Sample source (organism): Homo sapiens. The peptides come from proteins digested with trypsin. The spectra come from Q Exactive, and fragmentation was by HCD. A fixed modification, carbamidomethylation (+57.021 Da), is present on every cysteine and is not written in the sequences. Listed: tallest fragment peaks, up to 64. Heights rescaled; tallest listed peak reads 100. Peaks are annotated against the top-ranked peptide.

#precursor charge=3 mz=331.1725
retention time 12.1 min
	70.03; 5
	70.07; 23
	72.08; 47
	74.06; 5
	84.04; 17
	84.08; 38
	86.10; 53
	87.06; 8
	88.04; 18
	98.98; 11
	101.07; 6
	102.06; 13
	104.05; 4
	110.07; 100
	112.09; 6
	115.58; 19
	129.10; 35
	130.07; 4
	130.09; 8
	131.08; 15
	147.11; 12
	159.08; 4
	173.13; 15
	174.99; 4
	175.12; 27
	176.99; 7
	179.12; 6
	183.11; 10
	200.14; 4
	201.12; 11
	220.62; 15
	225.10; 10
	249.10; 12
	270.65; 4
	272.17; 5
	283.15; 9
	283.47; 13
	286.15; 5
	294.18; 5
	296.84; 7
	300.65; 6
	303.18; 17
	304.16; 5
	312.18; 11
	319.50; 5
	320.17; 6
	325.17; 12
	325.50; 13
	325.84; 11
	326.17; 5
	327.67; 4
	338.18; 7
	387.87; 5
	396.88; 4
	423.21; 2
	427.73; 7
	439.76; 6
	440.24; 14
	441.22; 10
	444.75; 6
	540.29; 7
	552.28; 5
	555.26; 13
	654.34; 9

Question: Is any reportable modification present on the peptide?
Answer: No modifications to list.

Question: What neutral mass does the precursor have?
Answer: 990.496 Da, which is the difference m/z − 1.00728 multiplied by 3.

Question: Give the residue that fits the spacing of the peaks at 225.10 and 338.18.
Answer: The difference is 113.08, which corresponds to leucine or isoleucine (L/I), residue mass 113.08.

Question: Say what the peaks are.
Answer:
175.12  y1+ +R
303.18  y2+ +Q
440.24  y3+ +H
220.62  y3++
555.26  y4+ +D
654.34  y5+ +V
327.67  y5++
427.73  y7++ +SL
225.10  b2+ +HS
338.18  b3+ +L
552.28  b5+ +VD
286.15  y2-NH3+
423.21  y3-NH3+
320.17  b3-H2O+
325.17  p-H2O+++
325.50  p-NH3+++
173.13  int. SL-CO
183.11  int. SL-H2O
201.12  int. SL
72.08  Imm-V
84.04  Imm-Q-NH3
86.10  Imm-L/I
88.04  Imm-D
101.07  Imm-Q
110.07  Imm-H
112.09  Imm-R-NH3

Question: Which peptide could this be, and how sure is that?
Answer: HSLVDHQR
Probability: 99%

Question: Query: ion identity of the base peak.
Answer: You are looking at Imm-H at m/z 110.07, which corresponds to the immonium ion of histidine.

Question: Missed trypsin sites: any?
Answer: No missed sites.